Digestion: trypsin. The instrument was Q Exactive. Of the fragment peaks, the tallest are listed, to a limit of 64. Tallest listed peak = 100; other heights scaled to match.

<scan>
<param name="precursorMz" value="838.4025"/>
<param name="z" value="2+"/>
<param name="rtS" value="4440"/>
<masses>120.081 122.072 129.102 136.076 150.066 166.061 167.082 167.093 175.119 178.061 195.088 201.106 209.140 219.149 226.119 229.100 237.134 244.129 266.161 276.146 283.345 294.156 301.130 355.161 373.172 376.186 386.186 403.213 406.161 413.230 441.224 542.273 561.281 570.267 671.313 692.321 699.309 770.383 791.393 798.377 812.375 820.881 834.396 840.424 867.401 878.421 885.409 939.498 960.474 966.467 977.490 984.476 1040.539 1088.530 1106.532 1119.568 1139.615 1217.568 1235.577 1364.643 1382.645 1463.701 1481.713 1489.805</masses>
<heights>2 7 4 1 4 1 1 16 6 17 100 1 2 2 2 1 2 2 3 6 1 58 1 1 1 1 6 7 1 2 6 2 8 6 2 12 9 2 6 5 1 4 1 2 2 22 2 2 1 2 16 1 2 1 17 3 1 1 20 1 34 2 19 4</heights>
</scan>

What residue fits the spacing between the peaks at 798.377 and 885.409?
That is a gap of 87.032, so it matches serine (S) (residue mass 87.032).

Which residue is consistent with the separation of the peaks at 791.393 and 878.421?
Peak-to-peak difference 87.028; matches serine (S), residue mass 87.032.

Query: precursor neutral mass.
1674.790 Da, which is the difference m/z − 1.00728 multiplied by 2.

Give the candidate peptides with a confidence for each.
GHVFEEVSVMGTPMR (99%)

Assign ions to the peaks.
120.081: Imm-F, 167.093: a2, 175.119: y1, 195.088: b2, 201.106: PM-CO internal, 209.140: HV-CO internal, 229.100: PM internal, 237.134: HV internal, 266.161: a3, 276.146: b3-H2O, 294.156: b3, 376.186: VFE internal, 386.186: y3-NH3, 403.213: y3, 406.161: FEE internal, 413.230: a4, 441.224: b4, 542.273: a5, 561.281: y5, 570.267: b5, 671.313: a6, 692.321: y6, 699.309: b6, 770.383: a7, 791.393: y7, 798.377: b7, 867.401: b8-H2O, 878.421: y8, 885.409: b8, 966.467: b9-H2O, 977.490: y9, 984.476: b9, 1088.530: y10-H2O, 1106.532: y10, 1217.568: y11-H2O, 1235.577: y11, 1364.643: y12-H2O, 1382.645: y12, 1463.701: y13-H2O, 1481.713: y13

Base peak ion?
The ion b2 gives the peak at m/z 195.088; it corresponds to the first 2 residues (GH), charge 1+.

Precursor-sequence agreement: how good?
By calculation the m/z is 838.4002, which means an error of +2.8 ppm.